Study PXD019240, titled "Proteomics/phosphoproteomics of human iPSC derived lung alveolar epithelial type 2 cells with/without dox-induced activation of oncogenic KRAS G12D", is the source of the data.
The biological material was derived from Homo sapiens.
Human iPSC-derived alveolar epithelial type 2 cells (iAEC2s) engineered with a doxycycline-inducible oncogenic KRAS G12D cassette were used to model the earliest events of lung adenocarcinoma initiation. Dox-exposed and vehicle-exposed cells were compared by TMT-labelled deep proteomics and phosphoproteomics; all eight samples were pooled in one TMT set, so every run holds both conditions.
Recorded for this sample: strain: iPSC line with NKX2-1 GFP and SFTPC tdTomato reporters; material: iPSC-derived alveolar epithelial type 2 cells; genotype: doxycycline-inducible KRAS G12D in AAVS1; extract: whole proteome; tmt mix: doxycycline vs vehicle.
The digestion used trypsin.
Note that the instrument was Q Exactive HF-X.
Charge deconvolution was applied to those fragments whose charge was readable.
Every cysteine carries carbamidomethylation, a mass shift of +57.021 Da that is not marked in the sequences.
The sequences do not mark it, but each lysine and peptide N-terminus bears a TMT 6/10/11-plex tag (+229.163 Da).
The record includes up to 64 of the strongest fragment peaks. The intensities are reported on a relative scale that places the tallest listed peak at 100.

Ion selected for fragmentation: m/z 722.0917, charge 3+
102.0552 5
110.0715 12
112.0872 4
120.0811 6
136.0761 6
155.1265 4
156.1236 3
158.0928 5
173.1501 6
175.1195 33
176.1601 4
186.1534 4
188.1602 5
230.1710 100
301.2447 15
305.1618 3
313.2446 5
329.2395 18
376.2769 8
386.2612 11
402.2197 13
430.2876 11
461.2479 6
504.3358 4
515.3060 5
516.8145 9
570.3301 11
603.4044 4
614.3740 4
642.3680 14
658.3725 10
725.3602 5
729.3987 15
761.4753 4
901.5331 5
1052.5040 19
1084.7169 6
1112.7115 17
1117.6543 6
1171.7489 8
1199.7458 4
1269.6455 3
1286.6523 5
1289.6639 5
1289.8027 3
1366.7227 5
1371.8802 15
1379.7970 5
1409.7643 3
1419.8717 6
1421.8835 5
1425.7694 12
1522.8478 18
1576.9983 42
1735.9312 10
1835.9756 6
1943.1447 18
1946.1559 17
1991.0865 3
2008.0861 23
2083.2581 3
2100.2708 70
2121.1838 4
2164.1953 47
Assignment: GDIVDIKGM[Oxidation]GTVQK 0.90
Matched intensity: 25%; Cleavages seen: 9 of 13; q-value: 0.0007; Order not shown by the fragments: G1-D2, I6-K7, G8-M9, G10-T11
Peak annotations:
230.1710: cleaved tag
376.2769: y(1)
402.2197: b(2)
504.3358: y(2)
515.3060: b(3)
603.4044: y(3)
614.3740: b(4)
729.3987: b(5)
761.4753: y(5)
901.5331: y(7)-CH4SO
1171.7489: a(7)
1199.7458: b(7)
1371.8802: y(9)-CH4SO